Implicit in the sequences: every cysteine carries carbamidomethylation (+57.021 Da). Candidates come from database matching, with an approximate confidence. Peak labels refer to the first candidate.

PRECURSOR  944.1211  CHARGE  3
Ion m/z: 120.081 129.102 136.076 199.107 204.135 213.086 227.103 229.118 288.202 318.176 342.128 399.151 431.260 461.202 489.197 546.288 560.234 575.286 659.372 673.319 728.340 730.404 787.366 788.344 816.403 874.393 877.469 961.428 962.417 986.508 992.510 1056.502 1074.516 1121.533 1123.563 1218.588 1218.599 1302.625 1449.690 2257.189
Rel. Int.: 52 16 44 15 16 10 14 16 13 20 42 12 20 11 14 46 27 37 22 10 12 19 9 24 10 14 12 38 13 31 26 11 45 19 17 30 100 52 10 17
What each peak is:
| m/z | ion |
|---|---|
| 204.135 | y2+ |
| 318.176 | y3+ |
| 431.260 | y4+ |
| 546.288 | y5+ |
| 659.372 | y6+ |
| 730.404 | y7+ |
| 877.469 | y8+ |
| 992.510 | y9+ |
| 1121.533 | y10+ |
| 1218.599 | y11+ |
| 575.286 | b5+ |
| 787.366 | b7+ |
| 874.393 | b8+ |
| 961.428 | b9+ |
| 1074.516 | b10+ |
| 1302.625 | b12+ |
| 1449.690 | b13+ |
| 129.102 | y1-H2O+ |
| 1056.502 | b10-H2O+ |
| 199.107 | int PE-CO |
| 213.086 | int DP |
| 227.103 | int PE |
| 229.118 | int ID |
| 342.128 | int PED |
| 489.197 | int PEDF |
| 560.234 | int PEDFA |
| 673.319 | int PEDFAI |
| 120.081 | F immonium |
| 136.076 | Y immonium |
Putative peptide: KLMSDPDSSIIDFYPEDFAIDLNGK, 99%
Calculated mass: 2829.3419 Da; Error: -0.1 ppm; Backbone bonds with an ion: 17 of 24; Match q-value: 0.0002; Observed mass: 2829.341 Da

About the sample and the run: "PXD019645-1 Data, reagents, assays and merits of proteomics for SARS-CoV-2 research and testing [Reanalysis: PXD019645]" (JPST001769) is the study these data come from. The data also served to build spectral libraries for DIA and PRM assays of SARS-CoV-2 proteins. The enzyme used for digestion was trypsin. Recorded on Orbitrap Fusion Lumos.